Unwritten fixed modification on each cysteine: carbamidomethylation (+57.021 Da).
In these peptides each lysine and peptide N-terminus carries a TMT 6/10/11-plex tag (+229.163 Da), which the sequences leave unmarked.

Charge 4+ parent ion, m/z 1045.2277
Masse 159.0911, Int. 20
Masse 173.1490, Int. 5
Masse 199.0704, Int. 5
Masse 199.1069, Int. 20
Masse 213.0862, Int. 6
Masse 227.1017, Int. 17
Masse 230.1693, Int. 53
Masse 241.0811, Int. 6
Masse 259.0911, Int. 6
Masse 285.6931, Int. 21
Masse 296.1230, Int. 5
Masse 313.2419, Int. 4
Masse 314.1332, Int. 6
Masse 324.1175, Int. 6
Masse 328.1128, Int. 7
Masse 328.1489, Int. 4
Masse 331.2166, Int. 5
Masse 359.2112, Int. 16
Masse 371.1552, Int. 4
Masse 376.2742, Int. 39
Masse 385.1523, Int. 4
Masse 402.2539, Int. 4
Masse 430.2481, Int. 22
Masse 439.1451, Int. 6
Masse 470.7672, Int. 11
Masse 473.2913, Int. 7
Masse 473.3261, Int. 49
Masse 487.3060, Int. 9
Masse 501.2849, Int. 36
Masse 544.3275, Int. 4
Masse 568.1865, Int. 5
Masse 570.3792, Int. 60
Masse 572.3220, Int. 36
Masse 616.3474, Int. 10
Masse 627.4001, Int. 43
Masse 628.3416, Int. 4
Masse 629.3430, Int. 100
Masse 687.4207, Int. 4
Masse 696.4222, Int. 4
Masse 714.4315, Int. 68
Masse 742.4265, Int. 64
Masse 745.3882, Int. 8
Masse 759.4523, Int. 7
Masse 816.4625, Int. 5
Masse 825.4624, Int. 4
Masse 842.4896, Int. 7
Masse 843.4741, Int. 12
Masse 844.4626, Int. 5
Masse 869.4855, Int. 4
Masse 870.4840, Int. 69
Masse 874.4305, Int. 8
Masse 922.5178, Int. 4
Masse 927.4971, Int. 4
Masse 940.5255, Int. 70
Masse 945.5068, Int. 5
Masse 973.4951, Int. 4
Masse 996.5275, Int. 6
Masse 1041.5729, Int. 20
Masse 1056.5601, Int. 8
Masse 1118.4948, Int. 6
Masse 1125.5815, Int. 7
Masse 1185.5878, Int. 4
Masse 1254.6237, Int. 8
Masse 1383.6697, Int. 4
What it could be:
  EAAAGIQWS[Phospho]EEET[Phospho]EDEEEEKEVTPESGPPK (prob. 0.75)
  EAAAGIQWS[Phospho]EEETEDEEEEKEVT[Phospho]PESGPPK (prob. 0.15)
Localization is not certain.
From protein: 28S rRNA (cytosine(4447)-C(5))-methyltransferase (NOP2, P46087)
Organism: Homo sapiens
Neutral mass: 4176.882 Da
Fragment assignments under the best match: 376.2742 is y1 | 473.3261 is y2 | 570.3792 is y3 | 285.6931 is y3^2 | 627.4001 is y4 | 714.4315 is y5 | 843.4741 is y6 | 940.5255 is y7 | 470.7672 is y7^2 | 1041.5729 is y8 | 359.2112 is b1 | 430.2481 is b2 | 501.2849 is b3 | 572.3220 is b4 | 629.3430 is b5 | 742.4265 is b6 | 870.4840 is b7 | 1056.5601 is b8 | 696.4222 is y5-18 | 825.4624 is y6-18 | 922.5178 is y7-18 | 869.4855 is y12-18^2 | 1185.5878 is y17-17^2 | 1125.5815 is b9-98 | 1254.6237 is b10-98 | 1383.6697 is b11-98 | 331.2166 is a1 | 402.2539 is a2 | 473.2913 is a3 | 544.3275 is a4 | 842.4896 is a7 | 199.1069 is internal TP | 227.1017 is internal PE | 241.0811 is internal EE-18 | 259.0911 is internal EE | 296.1230 is internal PES-18 | 314.1332 is internal PES | 328.1489 is internal TPE | 371.1552 is internal PESG | 487.3060 is internal EK | 616.3474 is internal EEK | 687.4207 is internal KEVT | 745.3882 is internal EEEK | 159.0911 is immonium W | 230.1693 is tag ion

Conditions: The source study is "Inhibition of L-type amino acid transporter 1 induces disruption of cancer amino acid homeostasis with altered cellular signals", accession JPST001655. The biological material was derived from Homo sapiens. The sample: material: biliary tract cancer cells; strain: KKU-100; time: 15 min; extract: Fe(III)-IMAC phosphopeptide enrichment. The proteins had been digested by trypsin. Data were collected on Q Exactive.